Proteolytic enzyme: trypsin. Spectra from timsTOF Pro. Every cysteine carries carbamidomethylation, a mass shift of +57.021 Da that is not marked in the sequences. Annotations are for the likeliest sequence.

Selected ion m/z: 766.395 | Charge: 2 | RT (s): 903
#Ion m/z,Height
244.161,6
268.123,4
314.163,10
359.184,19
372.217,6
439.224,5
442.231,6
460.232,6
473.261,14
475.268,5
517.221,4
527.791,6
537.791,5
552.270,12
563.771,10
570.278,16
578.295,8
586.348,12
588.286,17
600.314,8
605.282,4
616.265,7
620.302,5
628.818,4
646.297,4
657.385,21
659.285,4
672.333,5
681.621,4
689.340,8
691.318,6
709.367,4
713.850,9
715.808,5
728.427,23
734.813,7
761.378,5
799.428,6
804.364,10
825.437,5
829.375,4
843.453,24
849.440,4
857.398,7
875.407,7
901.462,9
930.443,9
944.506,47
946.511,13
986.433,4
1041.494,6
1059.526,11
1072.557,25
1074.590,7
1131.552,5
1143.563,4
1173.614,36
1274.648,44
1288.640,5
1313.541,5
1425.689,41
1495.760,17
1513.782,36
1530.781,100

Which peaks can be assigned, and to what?
- 244.161: y_2 +PK
- 372.217: y_3 +Q
- 473.261: y_4 +T
- 586.348: y_5 +I
- 657.385: y_6 +A
- 728.427: y_7 +A
- 843.453: y_8 +D
- 944.506: y_9 +T
- 1072.557: y_10 +Q
- 1173.614: y_11 +T
- 1274.648: y_12 +T
- 359.184: b_4
- 460.232: b_5 +T
- 588.286: b_6 +Q
- 689.340: b_7 +T
- 804.364: b_8 +D
- 875.407: b_9 +A
- 1059.526: b_11 +AI
- 1288.640: b_13 +TQ
- 825.437: y_8-H2O
- 578.295: y_11-H2O 2+
- 628.818: y_12-H2O 2+
- 442.231: b_5-H2O
- 570.278: b_6-H2O
- 672.333: b_7-NH3
- 857.398: b_9-H2O
- 1041.494: b_11-H2O
- 1143.563: b_12-NH3

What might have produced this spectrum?
ASVTTQTDAAITQPK, probability 0.99

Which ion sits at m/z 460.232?
At m/z 460.232: b_5, corresponding to the first 5 residues (ASVTT), charge 1+.